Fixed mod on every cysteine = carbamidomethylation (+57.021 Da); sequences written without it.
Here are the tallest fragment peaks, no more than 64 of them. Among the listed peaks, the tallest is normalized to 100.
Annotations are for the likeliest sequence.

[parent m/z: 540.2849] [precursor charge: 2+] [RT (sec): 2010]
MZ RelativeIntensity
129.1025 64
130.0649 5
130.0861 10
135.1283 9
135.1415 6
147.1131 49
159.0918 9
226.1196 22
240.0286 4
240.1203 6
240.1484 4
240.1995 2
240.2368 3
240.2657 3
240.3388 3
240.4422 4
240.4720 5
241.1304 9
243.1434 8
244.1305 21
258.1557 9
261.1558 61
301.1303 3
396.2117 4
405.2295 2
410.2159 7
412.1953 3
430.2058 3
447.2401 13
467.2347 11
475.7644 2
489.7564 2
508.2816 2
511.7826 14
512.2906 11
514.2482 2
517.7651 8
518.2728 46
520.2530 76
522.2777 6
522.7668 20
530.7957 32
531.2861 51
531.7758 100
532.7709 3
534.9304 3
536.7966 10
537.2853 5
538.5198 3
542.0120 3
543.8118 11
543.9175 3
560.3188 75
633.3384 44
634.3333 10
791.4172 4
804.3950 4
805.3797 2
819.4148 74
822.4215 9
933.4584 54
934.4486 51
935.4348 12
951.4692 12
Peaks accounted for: 147.1131 y1 +K; 261.1558 y2 +N; 447.2401 y3 +W; 560.3188 y4 +L; 822.4215 y6 +FD; 489.7564 y7(2+) +R; 258.1557 b2 +TR; 405.2295 b3 +F; 520.2530 b4 +D; 633.3384 b5 +L; 819.4148 b6 +W; 410.2159 b6(2+); 933.4584 b7 +N; 467.2347 b7(2+); 129.1025 y1-H2O; 130.0861 y1-NH3; 243.1434 y2-H2O; 244.1305 y2-NH3; 430.2058 y3-NH3; 804.3950 y6-H2O; 805.3797 y6-NH3; 240.1484 b2-H2O; 241.1304 b2-NH3; 791.4172 a6; 531.2861 precursor-H2O(2+); 531.7758 precursor-NH3(2+); 301.1303 internal-WN; 159.0918 imm. W
Putative peptide: TRFDLWNK, 99%
Modified residues: none | Mass error: -0.7 ppm | Cleavages seen: 7 of 7 | Neutral mass: 1078.555 Da | Residues the ladder does not order: none

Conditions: Sample details: run type: standard. Fragmentation mode: HCD. The sample consists of synthetic peptides.